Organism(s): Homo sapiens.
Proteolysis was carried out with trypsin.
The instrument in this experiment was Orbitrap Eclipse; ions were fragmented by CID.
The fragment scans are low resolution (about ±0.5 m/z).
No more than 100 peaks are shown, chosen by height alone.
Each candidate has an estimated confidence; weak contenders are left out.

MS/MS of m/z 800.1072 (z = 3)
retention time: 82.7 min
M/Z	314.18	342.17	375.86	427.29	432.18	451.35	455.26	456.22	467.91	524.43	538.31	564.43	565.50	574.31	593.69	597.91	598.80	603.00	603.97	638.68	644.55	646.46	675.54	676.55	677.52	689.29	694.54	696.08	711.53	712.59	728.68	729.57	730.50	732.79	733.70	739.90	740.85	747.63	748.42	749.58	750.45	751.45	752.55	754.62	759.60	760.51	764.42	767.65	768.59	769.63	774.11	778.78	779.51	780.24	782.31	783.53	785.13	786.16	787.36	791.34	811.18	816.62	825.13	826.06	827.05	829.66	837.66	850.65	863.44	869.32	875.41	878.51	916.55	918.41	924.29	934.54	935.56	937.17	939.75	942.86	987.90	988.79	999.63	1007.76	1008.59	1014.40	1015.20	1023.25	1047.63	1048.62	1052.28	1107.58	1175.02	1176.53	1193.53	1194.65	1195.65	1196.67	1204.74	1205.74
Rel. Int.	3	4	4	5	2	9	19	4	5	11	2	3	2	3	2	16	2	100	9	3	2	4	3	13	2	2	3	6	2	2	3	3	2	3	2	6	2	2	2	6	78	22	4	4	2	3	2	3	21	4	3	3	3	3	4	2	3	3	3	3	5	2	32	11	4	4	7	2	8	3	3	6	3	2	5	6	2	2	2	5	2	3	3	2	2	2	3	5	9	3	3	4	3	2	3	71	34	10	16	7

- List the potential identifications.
  [+304.2071]-QLEAGMLM[+15.9949]PPFIPDSK[+304.2071]
Est. probability: 0.99

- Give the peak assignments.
  y1: 451.35
y2: 538.31
y4: 750.45
y5: 863.44
y7: 1107.58
y8: 1204.74
y8^2: 603.00
y9^2: 676.55
b6: 934.54
b7: 1047.63
b7^2: 524.43
b8: 1194.65
b8^2: 597.91
b11^2: 768.59
b12^2: 825.13
b6-H2O: 916.55
y4 13C: 751.45
b6 13C: 935.56
b7 13C: 1048.62
b8 13C: 1195.65
y8 13C: 1205.74

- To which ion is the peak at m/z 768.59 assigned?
  Ion: b11^2. m/z: 768.59. Corresponds to the first 11 residues (QLEAGMLMPPF), charge 2+.